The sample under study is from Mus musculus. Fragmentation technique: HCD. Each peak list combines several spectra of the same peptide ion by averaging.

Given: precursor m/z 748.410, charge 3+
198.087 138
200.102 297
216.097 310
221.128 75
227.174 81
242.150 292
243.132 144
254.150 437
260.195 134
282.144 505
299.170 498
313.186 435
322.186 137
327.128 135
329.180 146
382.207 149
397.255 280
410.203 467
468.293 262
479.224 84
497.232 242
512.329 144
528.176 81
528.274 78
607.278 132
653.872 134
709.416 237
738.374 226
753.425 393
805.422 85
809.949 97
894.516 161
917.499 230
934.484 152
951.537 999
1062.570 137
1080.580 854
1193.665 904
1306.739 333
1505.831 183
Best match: Q(pyro)GLQSQIAQILEGGQQLAHLK
How sure: 99%
Modifications: cyclisation to pyroglutamate on Q1; Monoisotopic mass: 2242.2070 Da; Share of listed intensity explained: 94%
Identified fragments:
y2 +LK 260.195
y3 +H 397.255
y4 +A 468.293
y6 +QL 709.416
y8 +GQ 894.516
y9 +G 951.537
y10 +E 1080.580
y11 +L 1193.665
y12 +I 1306.739
y12(2+) 653.872
y14 +AQ 1505.831
y14(2+) 753.425
y15(2+) +I 809.949
y17(2+) +SQ 917.499
b3 +Q(pyro)GL 282.144
b4 +Q 410.203
b5 +S 497.232
b7 +QI 738.374
y9-NH3 934.484
y10-H2O 1062.570
b5-H2O 479.224
b6-H2O 607.278
a3 254.150
a4 382.207
QS-H2O internal 198.087
AQ internal 200.102
QS internal 216.097
IL internal 227.174
LQ internal 242.150
LE internal 243.132
GLQ internal 299.170
QIA internal 313.186
LAH internal 322.186
LQS internal 329.180